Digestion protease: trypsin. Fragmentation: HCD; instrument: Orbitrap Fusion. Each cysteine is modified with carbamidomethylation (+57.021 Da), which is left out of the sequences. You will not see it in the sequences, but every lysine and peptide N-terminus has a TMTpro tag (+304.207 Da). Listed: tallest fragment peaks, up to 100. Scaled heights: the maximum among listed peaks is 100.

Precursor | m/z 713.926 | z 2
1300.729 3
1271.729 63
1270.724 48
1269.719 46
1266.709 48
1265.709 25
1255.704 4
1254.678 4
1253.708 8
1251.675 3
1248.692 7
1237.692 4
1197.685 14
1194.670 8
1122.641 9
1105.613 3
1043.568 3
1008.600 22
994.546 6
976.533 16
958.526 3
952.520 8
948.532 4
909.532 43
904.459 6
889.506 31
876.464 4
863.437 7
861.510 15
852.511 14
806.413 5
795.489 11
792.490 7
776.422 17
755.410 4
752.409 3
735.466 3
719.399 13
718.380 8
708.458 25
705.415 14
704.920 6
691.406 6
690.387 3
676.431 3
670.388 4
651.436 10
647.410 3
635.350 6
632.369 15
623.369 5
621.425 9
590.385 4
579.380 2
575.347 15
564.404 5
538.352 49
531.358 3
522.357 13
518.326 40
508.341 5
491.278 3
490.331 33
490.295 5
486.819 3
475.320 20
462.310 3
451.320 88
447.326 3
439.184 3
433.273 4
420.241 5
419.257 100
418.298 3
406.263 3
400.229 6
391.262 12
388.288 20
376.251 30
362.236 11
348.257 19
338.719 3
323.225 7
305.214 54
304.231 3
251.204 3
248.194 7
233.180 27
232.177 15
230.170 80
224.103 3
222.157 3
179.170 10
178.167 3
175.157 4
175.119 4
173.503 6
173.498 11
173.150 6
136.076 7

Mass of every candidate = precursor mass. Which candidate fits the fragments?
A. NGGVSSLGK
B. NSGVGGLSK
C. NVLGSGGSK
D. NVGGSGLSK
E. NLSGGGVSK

It is D, NVGGSGLSK. Matched b and y ions: 10 for A, 10 for B, 8 for C, 16 for D and 6 for E.

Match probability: 99%
Peak labels:
whole tag	305.214
a1	391.262
b1	419.257
y1	451.320
a2	490.331
b2	518.326
y2	538.352
b3	575.347
b4	632.369
y3	651.436
a5	691.406
parent-H2O^2	704.920
parent-NH3^2	705.415
y4	708.458
b5	719.399
b6	776.422
y5	795.489
y6	852.511
a7	861.510
b7	889.506
y7	909.532
b8-H2O	958.526
b8	976.533
y8	1008.600